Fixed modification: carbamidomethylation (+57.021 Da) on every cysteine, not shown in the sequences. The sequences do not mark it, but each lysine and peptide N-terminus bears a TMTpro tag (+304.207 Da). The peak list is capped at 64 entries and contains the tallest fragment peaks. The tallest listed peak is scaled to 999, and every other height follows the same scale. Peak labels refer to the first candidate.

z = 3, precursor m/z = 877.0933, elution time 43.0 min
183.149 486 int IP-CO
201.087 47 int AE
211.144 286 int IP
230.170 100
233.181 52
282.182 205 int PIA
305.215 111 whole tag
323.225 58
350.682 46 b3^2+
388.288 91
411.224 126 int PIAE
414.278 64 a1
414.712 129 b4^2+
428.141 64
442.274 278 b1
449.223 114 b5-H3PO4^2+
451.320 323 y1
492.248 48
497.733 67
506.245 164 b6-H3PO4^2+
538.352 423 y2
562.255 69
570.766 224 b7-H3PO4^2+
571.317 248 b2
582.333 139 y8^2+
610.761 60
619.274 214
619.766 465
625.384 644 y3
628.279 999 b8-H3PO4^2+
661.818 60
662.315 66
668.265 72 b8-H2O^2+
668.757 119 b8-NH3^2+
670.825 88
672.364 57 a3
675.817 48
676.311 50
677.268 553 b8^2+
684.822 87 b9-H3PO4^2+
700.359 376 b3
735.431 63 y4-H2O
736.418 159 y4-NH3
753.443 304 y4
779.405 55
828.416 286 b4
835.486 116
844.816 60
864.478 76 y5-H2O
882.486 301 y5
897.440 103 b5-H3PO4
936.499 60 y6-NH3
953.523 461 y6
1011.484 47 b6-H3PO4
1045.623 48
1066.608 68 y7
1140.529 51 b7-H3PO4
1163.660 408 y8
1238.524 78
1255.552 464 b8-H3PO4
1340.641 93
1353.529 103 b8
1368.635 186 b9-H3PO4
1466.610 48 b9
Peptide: HEEQS(+79.97)NEDIPIAEQSSK
Confidence in the match: 99%
Other contenders: none
PTMs: phosphorylation on S5; Molecular formula: C95[13C]14H176N25[15N]4O43P; Monoisotopic mass: 2628.2566 Da; Explained intensity: 82%; Protein: TP53-binding protein 1 (TP53BP1, Q12888); Residues: 218-234; Protein's organism: Homo sapiens; Precursor neutral mass: 2628.258 Da

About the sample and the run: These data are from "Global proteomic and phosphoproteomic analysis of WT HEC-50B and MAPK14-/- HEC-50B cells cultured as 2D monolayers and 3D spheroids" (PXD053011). The sample originates from Homo sapiens. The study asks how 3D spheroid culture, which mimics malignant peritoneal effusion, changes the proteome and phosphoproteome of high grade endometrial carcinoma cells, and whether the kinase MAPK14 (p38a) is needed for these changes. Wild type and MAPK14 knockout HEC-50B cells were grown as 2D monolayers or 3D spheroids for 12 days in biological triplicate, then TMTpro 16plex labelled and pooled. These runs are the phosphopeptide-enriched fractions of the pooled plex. Experimental condition: strain: HEC-50B; material: cells; time: 12 days culture; extract: phosphopeptides (Fe-NTA enrichment); mixed conditions: wild type and MAPK14 knockout, 2D monolayer and 3D spheroid; fraction: 3. The protease here was trypsin. The spectra come from Orbitrap Exploris 480, and fragmentation was by HCD.